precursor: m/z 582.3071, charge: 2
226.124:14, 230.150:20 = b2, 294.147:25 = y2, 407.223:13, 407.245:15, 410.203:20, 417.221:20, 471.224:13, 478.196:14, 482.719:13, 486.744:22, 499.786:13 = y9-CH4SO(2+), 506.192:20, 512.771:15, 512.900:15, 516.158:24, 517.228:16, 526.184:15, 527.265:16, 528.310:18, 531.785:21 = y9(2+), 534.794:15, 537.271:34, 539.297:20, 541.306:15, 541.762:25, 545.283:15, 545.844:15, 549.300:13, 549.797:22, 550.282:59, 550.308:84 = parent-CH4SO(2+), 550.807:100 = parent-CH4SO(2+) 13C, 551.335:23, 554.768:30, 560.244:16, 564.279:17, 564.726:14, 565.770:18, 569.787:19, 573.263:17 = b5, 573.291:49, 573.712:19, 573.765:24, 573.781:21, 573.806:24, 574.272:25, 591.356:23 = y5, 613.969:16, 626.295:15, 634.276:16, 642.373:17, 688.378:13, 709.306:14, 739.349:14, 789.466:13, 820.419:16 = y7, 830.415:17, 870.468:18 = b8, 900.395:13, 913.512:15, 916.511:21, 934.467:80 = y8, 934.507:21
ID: TKNNDIALM(ox)K (secure, 99%)
Precursor mass error: -1.7 ppm | Intensity explained: 29% | Backbone bonds with an ion: 5 of 9 | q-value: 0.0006 | Protein's organism: Bos taurus | Residues whose order the peaks leave open: N4-D5, I6-L8, M9-K10

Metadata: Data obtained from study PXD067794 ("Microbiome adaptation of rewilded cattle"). Organism: Bos taurus. The sample: material: feces; setting: rewilded free-ranging herd, forest and coastal foraging; extract: microbial cell protein, in-gel tryptic digest. Enzyme: trypsin. The data come from timsTOF Pro.